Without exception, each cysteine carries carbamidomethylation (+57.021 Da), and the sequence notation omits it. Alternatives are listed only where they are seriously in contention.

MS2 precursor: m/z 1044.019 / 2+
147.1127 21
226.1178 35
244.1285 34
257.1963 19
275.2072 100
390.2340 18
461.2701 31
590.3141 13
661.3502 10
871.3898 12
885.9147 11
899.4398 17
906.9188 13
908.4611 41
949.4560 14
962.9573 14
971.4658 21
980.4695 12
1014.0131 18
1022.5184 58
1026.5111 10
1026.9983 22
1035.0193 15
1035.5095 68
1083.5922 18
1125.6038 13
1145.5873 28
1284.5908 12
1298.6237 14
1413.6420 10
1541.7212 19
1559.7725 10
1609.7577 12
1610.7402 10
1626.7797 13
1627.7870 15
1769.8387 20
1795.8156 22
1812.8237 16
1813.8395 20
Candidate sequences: {"(carb)-LDKENALDRAEQAEADKK": "50%", "(carb)-LDKENAIDRAEQAEADKK": "50%"}
Observed mass: 2086.023 Da
Labelled peaks (top candidate): 147.11 y1, 244.13 a2, 257.20 y2-H2O, 275.21 y2, 390.23 y3, 461.27 y4, 590.31 y5, 661.35 y6, 906.92 b16++, 908.46 y16++, 1035.02 prec-H2O++, 1035.51 prec-NH3++, 1145.59 y10, 1298.62 b11, 1626.78 b14, 1627.79 b14 isotope, 1795.82 b16-NH3, 1812.82 b16, 1813.84 b16 isotope

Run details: The sample was taken from Homo sapiens. The sample: material: lung tissue; clinical group: lung squamous cell carcinoma tumor; method: label-free LC-MS/MS, Q Exactive, basic reversed-phase fractionation; fraction: bRPLC fraction 10. Cleavage enzyme: trypsin. Which fragmentation method? HCD.